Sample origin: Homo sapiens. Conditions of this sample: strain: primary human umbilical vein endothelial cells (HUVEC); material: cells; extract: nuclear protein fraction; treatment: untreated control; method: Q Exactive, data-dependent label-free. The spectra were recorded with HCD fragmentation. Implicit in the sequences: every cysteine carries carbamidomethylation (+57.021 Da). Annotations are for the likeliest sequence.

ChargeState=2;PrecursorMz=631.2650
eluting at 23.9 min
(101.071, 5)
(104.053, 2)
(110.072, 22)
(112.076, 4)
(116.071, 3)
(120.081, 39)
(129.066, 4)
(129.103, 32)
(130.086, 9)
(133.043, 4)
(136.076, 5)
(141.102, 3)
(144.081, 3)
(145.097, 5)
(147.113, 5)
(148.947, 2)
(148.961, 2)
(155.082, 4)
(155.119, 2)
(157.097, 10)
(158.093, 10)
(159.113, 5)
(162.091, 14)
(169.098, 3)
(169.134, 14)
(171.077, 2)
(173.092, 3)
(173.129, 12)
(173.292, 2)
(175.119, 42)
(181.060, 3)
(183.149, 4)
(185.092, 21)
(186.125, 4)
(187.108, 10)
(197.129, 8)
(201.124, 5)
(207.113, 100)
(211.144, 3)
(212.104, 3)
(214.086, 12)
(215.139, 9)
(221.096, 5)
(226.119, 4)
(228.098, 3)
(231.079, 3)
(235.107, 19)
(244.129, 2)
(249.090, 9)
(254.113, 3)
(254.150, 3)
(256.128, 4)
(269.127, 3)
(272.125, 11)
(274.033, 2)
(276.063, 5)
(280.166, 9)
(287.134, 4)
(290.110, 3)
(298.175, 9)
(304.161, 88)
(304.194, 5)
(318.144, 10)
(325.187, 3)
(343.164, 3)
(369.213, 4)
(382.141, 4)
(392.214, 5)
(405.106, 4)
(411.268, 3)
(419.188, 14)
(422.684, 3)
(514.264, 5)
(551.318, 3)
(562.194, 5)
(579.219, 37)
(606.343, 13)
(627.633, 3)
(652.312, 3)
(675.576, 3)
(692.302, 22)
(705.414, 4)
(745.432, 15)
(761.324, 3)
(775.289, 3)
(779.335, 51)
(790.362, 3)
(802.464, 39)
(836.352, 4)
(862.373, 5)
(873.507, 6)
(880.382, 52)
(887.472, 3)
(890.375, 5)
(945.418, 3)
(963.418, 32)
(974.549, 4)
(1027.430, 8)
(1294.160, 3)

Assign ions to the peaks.
- 207.113: a2
- 304.161: y2
- 880.382: y7
- 779.335: y6
- 175.119: y1
- 120.081: immonium F
- 579.219: y4
- 963.418: y8-CH4SO
- 692.302: y5
- 235.107: b2
- 419.188: y3
- 173.129: int SI-CO
- 158.093: y1-NH3
- 318.144: b3-CH4SO
- 249.090: int M(ox)T
- 201.124: int SI
- 862.373: y7-H2O
- 276.063: int CD
- 562.194: y4-NH3
- 221.096: int M(ox)T-CO
- 133.043: immonium C(cam)
- 287.134: y2-NH3
- 405.106: int CDE
- 382.141: b3
- 761.324: y6-H2O
- 231.079: int M(ox)T-H2O
- 104.053: immonium M

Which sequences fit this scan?
SFM(ox)TSICDER
Estimated confidence: 0.99
Probably mixed in: VSTTAPVTLASSK [z=2] - y1 147.113, b2 187.108, y4 392.214, y6 606.343, y7 705.414, y8 802.464, y9 873.507, y10 974.549